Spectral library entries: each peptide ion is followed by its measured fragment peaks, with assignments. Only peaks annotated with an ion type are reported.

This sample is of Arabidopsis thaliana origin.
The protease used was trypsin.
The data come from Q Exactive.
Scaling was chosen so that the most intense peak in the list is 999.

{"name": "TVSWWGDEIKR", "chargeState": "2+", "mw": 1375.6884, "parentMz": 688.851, "mass": [102.055, 159.092, 173.129, 175.119, 201.123, 270.144, 288.155, 452.241, 456.228, 545.269, 545.343, 588.796, 717.392, 903.469, 1089.533, 1158.565, 1159.552, 1176.581], "intensity": [69, 418, 999, 263, 459, 101, 123, 105, 95, 60, 121, 171, 695, 766, 130, 62, 61, 611], "assignment": ["imm(E)", "imm(W)", "a2", "y1", "b2", "b3-18", "b3", "y7(2+)", "b4-18", "y8(2+)", "y4", "y9(2+)", "y6", "y7", "y8", "y9-18", "y9-17", "y9"]}
Match confidence: confident, 99%

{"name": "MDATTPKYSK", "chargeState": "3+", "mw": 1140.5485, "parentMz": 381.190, "mass": [84.082, 88.040, 104.053, 129.103, 130.087, 136.076, 147.113, 219.080, 234.145, 247.076, 270.109, 288.119, 311.684, 353.201, 362.206, 397.208, 412.733, 448.250, 505.762, 622.358, 723.404, 824.451], "intensity": [581, 94, 999, 775, 213, 92, 301, 73, 118, 77, 108, 88, 79, 112, 62, 133, 97, 78, 152, 518, 158, 103], "assignment": ["imm(K-17)", "imm(D)", "imm(M)", "y1-18", "y1-17", "imm(Y)", "y1", "a2", "y2", "b2", "internal DAT-18", "internal DAT", "y5(2+)", "y6-18(2+)", "y6(2+)", "y3", "y7(2+)", "y8(2+)", "y9(2+)", "y5", "y6", "y7"]}
Match confidence: confident, 99%

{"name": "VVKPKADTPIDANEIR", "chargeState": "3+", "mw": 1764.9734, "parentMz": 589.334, "mass": [171.150, 175.120, 199.145, 288.204, 464.251, 531.289, 583.337, 602.327, 717.354, 720.389, 784.431, 830.436, 839.506, 927.496], "intensity": [531, 270, 109, 153, 133, 116, 121, 342, 999, 206, 196, 227, 134, 247], "assignment": ["a2", "y1", "b2", "y2", "y8(2+)", "y4", "parent-18(3+)", "y5", "y6", "y13(2+)", "y14(2+)", "y7", "b8", "y8"]}
Match confidence: confident, 99%